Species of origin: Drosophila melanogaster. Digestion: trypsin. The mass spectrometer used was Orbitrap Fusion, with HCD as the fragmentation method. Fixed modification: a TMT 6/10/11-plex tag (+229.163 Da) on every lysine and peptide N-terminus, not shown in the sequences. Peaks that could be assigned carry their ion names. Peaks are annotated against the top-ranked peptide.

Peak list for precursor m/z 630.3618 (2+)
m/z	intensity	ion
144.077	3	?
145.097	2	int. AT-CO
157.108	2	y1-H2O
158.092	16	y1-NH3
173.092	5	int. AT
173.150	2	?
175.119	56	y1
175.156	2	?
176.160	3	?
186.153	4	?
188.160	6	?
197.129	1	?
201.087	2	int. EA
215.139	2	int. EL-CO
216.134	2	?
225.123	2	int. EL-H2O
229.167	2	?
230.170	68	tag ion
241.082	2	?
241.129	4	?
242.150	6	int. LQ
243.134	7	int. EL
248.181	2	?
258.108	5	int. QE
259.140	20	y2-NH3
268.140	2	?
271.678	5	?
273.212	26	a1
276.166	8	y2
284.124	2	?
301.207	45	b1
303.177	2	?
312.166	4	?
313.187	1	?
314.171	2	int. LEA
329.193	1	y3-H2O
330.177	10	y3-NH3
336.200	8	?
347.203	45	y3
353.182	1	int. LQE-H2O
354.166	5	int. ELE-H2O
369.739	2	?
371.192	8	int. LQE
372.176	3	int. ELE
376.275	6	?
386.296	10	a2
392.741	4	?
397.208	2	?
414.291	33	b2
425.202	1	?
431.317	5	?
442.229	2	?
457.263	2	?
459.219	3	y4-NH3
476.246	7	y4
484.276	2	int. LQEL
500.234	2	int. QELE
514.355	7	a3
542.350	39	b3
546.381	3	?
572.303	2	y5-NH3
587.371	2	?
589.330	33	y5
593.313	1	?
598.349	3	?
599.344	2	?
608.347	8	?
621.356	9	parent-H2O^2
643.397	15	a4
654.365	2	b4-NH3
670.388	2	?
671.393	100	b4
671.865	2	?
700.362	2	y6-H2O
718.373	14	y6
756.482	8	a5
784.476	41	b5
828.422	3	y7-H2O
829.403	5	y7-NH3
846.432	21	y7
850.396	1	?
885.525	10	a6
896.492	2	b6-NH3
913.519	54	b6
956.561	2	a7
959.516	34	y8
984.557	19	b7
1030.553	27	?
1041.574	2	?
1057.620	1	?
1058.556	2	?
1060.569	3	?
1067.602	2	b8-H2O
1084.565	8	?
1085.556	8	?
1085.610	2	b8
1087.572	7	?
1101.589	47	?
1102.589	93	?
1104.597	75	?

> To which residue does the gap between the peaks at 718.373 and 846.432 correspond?
Gap: 128.059 | Match: glutamine (Q) | Residue mass: 128.059

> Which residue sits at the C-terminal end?
Arginine (R).

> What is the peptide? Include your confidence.
ALQELEATR
Estimated confidence: 99%
Close rivals: -

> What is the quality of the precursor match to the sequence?
By calculation the m/z is 630.3615, which means an error of +0.5 ppm.

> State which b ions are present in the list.
b1, b2, b3, b4, b5, b6, b7 and b8.

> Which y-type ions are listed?
y1, y2, y3, y4, y5, y6, y7 and y8.

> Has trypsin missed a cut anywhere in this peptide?
Count: 0.